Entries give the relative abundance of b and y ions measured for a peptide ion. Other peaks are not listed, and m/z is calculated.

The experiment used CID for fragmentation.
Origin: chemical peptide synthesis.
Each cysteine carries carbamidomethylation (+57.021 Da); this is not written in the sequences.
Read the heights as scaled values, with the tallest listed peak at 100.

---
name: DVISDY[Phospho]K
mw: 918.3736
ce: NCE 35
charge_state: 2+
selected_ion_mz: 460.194
peaks:
  215.103: 40  # b2
  328.187: 20  # b3
  353.146: 14  # y5++
  390.142: 10  # y2
  402.681: 2  # y6++
  415.219: 4  # b4
  505.169: 7  # y3
  530.246: 5  # b5
  592.201: 58  # y4
  705.286: 100  # y5

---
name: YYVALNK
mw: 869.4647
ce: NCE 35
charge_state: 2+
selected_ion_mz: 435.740
peaks:
  261.156: 2  # y2
  327.134: 46  # b2
  374.240: 5  # y3
  426.202: 13  # b3
  445.277: 19  # y4
  497.239: 2  # b4
  544.345: 100  # y5
  610.324: 2  # b5
  707.409: 6  # y6

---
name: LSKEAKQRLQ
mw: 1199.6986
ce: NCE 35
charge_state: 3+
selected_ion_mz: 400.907
peaks:
  147.076: 2  # y1
  201.123: 4  # b2
  272.664: 2  # y4++
  329.218: 5  # b3
  336.711: 2  # y5++
  372.230: 37  # y6++
  393.229: 2  # b7++
  416.262: 3  # y3
  436.751: 5  # y7++
  458.261: 12  # b4
  471.280: 4  # b8++
  500.799: 29  # y8++
  527.822: 12  # b9++
  529.298: 2  # b5
  544.320: 100  # y4
  657.393: 2  # b6

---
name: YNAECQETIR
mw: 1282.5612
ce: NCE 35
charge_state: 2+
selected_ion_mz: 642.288
peaks:
  278.114: 37  # b2
  288.203: 20  # y2
  349.151: 13  # b3
  389.251: 23  # y3
  403.695: 6  # y6++
  468.216: 1  # y7++
  478.193: 15  # b4
  503.735: 15  # y8++
  518.293: 19  # y4
  560.756: 10  # y9++
  646.352: 3  # y5
  766.282: 6  # b6
  806.383: 64  # y6
  895.325: 9  # b7
  935.425: 51  # y7
  996.373: 6  # b8
  1006.462: 100  # y8
  1109.457: 8  # b9
  1120.505: 3  # y9

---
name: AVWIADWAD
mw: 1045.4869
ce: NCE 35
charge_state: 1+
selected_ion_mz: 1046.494
peaks:
  357.192: 3  # b3
  470.276: 3  # b4
  541.313: 6  # b5
  577.225: 2  # y5
  656.340: 16  # b6
  690.309: 5  # y6
  842.420: 87  # b7
  876.389: 18  # y7
  913.457: 100  # b8
  975.457: 1  # y8

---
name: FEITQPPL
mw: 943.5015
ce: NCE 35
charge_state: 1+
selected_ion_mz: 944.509
peaks:
  277.118: 3  # b2
  326.207: 100  # y3
  390.202: 5  # b3
  454.266: 4  # y4
  491.250: 3  # b4
  555.314: 3  # y5
  619.309: 48  # b5
  668.398: 3  # y6
  716.361: 12  # b6
  813.414: 12  # b7

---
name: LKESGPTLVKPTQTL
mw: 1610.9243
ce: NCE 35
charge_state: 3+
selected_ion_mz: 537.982
peaks:
  233.150: 9  # y2
  242.186: 5  # b2
  357.195: 2  # b7++
  371.229: 1  # b3
  393.740: 2  # y7++
  413.737: 6  # b8++
  450.282: 2  # y8++
  458.261: 2  # b4
  463.271: 9  # b9++
  515.282: 3  # b5
  527.319: 100  # b10++
  559.309: 8  # y5
  612.335: 3  # b6
  621.359: 1  # y12++
  626.369: 3  # b12++
  685.880: 1  # y13++
  687.404: 7  # y6
  690.398: 57  # b13++
  713.383: 3  # b7
  740.922: 42  # b14++
  749.927: 2  # y14++
  786.472: 4  # y7
  826.467: 4  # b8
  925.535: 3  # b9

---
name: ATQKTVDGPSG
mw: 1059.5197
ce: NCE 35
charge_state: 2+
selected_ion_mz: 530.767
peaks:
  173.092: 9  # b2
  260.124: 15  # y3
  301.151: 10  # b3
  317.146: 55  # y4
  372.698: 2  # b7++
  380.695: 3  # y8++
  429.246: 17  # b4
  432.173: 57  # y5
  444.725: 100  # y9++
  449.735: 13  # b9++
  493.251: 87  # b10++
  495.249: 22  # y10++
  530.293: 1  # b5
  629.362: 59  # b6
  632.289: 24  # y7
  744.389: 84  # b7
  760.384: 40  # y8
  801.410: 23  # b8
  888.442: 36  # y9

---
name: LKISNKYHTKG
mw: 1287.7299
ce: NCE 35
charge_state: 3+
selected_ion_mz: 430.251
peaks:
  242.186: 10  # b2
  303.156: 4  # y5++
  305.182: 2  # y3
  355.270: 3  # b3
  424.225: 23  # y7++
  442.302: 4  # b4
  467.741: 14  # y8++
  492.785: 2  # b8++
  524.283: 100  # y9++
  588.330: 13  # y10++
  605.304: 3  # y5
  607.356: 1  # b10++
  684.440: 1  # b6

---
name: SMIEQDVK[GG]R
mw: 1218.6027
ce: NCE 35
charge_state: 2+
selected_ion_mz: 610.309
peaks:
  175.119: 4  # y1
  219.080: 23  # b2
  332.164: 16  # b3
  380.209: 3  # y5++
  417.257: 29  # y2
  444.730: 8  # y6++
  461.206: 16  # b4
  501.272: 100  # y7++
  516.325: 26  # y3
  523.253: 1  # b8++
  566.793: 6  # y8++
  589.265: 8  # b5
  631.352: 43  # y4
  704.292: 11  # b6
  759.411: 66  # y5
  803.360: 9  # b7
  888.453: 73  # y6
  1001.537: 22  # y7
  1045.498: 14  # b8

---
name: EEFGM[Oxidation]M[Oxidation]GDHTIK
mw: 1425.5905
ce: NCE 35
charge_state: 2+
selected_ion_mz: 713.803
peaks:
  260.197: 3  # y2
  361.245: 13  # y3
  409.197: 10  # y7++
  482.715: 3  # y8++
  498.303: 19  # y4
  511.226: 13  # y9++
  584.760: 100  # y10++
  610.218: 6  # b5
  613.330: 6  # y5
  640.750: 32  # b11++
  649.281: 23  # y11++
  670.352: 19  # y6
  817.387: 19  # y7
  1021.444: 19  # y9
  1066.360: 6  # b9
  1167.408: 3  # b10
  1168.513: 6  # y10
  1280.492: 13  # b11

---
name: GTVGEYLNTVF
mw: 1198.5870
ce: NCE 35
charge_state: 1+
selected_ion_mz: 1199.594
peaks:
  607.272: 5  # b6
  720.356: 8  # b7
  834.399: 10  # b8
  885.435: 5  # y7
  935.447: 32  # b9
  1034.515: 100  # b10
  1041.525: 5  # y9
  1142.573: 10  # y10

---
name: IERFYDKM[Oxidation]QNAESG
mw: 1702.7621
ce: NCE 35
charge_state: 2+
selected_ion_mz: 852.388
peaks:
  399.235: 14  # b3
  546.303: 10  # b4
  605.253: 10  # y6
  653.274: 10  # y11++
  671.316: 19  # b10++
  706.835: 19  # b11++
  709.367: 29  # b5
  731.325: 38  # y12++
  752.288: 14  # y7
  771.356: 48  # b12++
  795.846: 14  # y13++
  814.872: 33  # b13++
  824.394: 100  # b6
  880.383: 43  # y8
  952.489: 33  # b7
  995.410: 10  # y9
  1099.524: 19  # b8
  1227.583: 5  # b9

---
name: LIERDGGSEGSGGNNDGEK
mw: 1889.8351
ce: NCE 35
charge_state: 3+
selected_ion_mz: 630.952
peaks:
  227.175: 13  # b2
  276.155: 2  # y2
  333.177: 13  # y3
  338.648: 1  # y6++
  356.218: 2  # b3
  367.159: 4  # y7++
  371.198: 1  # b7++
  395.670: 22  # y8++
  414.714: 1  # b8++
  439.186: 18  # y9++
  448.204: 13  # y4
  467.697: 54  # y10++
  479.235: 48  # b9++
  507.746: 35  # b10++
  512.319: 4  # b4
  532.218: 6  # y11++
  551.262: 67  # b11++
  562.247: 20  # y5
  575.734: 7  # y12++
  579.773: 34  # b12++
  604.245: 11  # y13++
  608.284: 20  # b13++
  627.346: 2  # b5
  665.305: 9  # b14++
  676.290: 25  # y6
  684.367: 6  # b6
  690.269: 1  # y15++
  722.327: 6  # b15++
  733.311: 61  # y7
  741.389: 8  # b7
  768.319: 9  # y16++
  779.840: 12  # b16++
  790.333: 100  # y8
  808.351: 4  # b17++
  828.421: 18  # b8
  832.841: 79  # y17++
  872.872: 13  # b18++
  877.365: 25  # y9
  889.383: 5  # y18++
  934.386: 36  # y10
  957.464: 41  # b9
  1014.485: 13  # b10
  1063.429: 2  # y11
  1101.517: 9  # b11
  1158.539: 1  # b12